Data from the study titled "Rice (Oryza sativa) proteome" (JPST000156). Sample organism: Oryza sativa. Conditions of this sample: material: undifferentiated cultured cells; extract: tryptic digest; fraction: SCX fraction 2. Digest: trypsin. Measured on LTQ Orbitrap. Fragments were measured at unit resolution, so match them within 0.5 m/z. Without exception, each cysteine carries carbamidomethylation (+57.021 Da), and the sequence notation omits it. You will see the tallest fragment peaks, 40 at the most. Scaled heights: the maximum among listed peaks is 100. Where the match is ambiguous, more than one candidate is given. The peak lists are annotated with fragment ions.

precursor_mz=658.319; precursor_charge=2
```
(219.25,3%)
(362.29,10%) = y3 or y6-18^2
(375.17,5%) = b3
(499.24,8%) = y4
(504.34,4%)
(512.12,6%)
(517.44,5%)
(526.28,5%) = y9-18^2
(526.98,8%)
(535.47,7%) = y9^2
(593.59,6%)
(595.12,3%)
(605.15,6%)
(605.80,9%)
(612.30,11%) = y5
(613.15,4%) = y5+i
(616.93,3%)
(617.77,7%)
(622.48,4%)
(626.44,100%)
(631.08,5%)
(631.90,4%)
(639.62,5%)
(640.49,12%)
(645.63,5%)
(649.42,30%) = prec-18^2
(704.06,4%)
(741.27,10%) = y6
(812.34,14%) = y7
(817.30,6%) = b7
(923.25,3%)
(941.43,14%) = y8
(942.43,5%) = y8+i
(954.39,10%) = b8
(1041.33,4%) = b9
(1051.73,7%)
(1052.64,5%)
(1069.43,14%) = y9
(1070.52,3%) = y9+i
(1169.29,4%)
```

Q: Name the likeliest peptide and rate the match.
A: {"M[+15.9949]VQEAELHSQK": 0.99}

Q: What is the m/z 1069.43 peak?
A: m/z 1069.43 is identified as y9, representing the last 9 residues (QEAELHSQK), charge 1+.

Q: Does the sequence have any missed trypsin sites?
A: No site was missed.

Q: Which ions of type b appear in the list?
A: b3, b7, b8 and b9.